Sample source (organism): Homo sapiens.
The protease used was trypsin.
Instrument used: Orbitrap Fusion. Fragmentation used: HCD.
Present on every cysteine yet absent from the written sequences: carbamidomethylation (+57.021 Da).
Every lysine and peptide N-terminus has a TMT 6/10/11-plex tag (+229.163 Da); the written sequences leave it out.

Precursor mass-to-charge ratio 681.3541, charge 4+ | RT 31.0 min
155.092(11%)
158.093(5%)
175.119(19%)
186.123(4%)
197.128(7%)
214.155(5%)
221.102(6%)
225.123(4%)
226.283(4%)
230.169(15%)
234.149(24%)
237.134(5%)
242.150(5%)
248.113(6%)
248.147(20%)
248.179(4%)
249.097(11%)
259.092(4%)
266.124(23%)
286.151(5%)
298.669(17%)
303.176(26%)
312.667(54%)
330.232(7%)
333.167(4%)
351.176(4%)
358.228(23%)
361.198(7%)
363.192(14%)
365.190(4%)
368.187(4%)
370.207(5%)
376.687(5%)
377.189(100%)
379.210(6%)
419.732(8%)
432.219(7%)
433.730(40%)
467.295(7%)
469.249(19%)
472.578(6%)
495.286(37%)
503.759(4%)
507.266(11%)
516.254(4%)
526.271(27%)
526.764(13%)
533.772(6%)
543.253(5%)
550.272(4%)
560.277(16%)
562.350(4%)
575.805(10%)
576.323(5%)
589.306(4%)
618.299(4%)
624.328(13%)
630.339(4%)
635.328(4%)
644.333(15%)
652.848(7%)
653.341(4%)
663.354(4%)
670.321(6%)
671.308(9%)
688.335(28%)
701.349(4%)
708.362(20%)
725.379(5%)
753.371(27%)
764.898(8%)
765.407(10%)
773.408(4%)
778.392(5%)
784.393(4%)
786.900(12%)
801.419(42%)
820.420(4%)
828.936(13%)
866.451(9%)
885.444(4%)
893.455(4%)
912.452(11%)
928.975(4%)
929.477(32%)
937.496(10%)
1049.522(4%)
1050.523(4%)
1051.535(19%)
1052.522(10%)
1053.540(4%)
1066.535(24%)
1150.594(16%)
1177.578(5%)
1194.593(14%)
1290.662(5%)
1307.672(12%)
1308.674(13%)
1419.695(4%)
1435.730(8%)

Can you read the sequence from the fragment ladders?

Converting the precursor at m/z 681.3541 (4+) to neutral mass gives 2721.387 Da.

y series from the C-terminal end, starting value H2O + H+ (19.018):
y1 175.119: +156.101 = R
y2 303.176: +128.057 = Q
y3 432.219: +129.043 = E
y4 560.277: +128.058 = Q
y5 688.335: +128.058 = Q
y6 801.419: +113.084 = L/I
y7 929.477: +128.058 = Q
y8 1066.535: +137.058 = H
y9 1194.593: +128.058 = Q
y10 1307.672: +113.079 = L/I
y11 1435.730: +128.058 = Q
Last y ion to MH+: 1286.66 = a gap (residues unknown)

From a start of one proton (1.007), the b ions read from the N-terminal end:
b1 358.228: +357.221 = Q with the terminal +229.16
b2 495.286: +137.058 = H
b3 624.328: +129.042 = E
b4 753.371: +129.043 = E
b5 866.451: +113.080 = L/I
b6 937.496: +71.045 = A
b7 1051.535: +114.039 = N
b8 1150.594: +99.059 = V

b 1150.594 plus y 1435.730 differs from the neutral mass plus two protons by 137.08 = H

The matching sequence is QHEELANVHQLQHQLQQEQR, which has a calculated mass of 2721.390 Da. Caveat: nothing in these steps tells L from I.

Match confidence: 99%
Assigned peaks: 158.093 y(1)-NH3, 175.119 y(1), 214.155 QL-CO internal, 230.169 cleaved tag, 237.134 VH internal, 242.150 QL internal, 248.147 b(2)++, 259.092 EE internal, 266.124 HQ internal, 286.151 y(2)-NH3, 303.176 y(2), 312.667 b(3)++, 330.232 a(1), 351.176 NVH internal, 358.228 b(1), 365.190 VHQ internal, 368.187 b(4)-H2O++, 370.207 QLQ internal, 377.189 b(4)++, 379.210 HQL internal, 432.219 y(3), 433.730 b(5)++, 467.295 a(2), 469.249 b(6)++, 472.578 b(10)+++, 495.286 b(2), 507.266 HQLQ internal, 526.271 b(7)++, 533.772 y(8)++, 543.253 y(4)-NH3, 560.277 y(4), 575.805 b(8)++, 624.328 b(3), 635.328 b(9)-H2O++, 644.333 b(9)++, 670.321 y(5)-H2O, 671.308 y(5)-NH3, 688.335 y(5), 708.362 b(10)++, 725.379 a(4), 753.371 b(4), 764.898 b(11)++, 778.392 y(12)-NH3++, 784.393 y(6)-NH3, 786.900 y(12)++, 801.419 y(6), 820.420 b(12)-NH3++, 828.936 b(12)++, 866.451 b(5), 893.455 y(14)++, 912.452 y(7)-NH3, 928.975 y(15)++, 929.477 y(7), 937.496 b(6), 1051.535 b(7), 1066.535 y(8), 1150.594 b(8), 1177.578 y(9)-NH3, 1194.593 y(9), 1290.662 y(10)-NH3, 1307.672 y(10), 1308.674 y(10) isotope, 1435.730 y(11)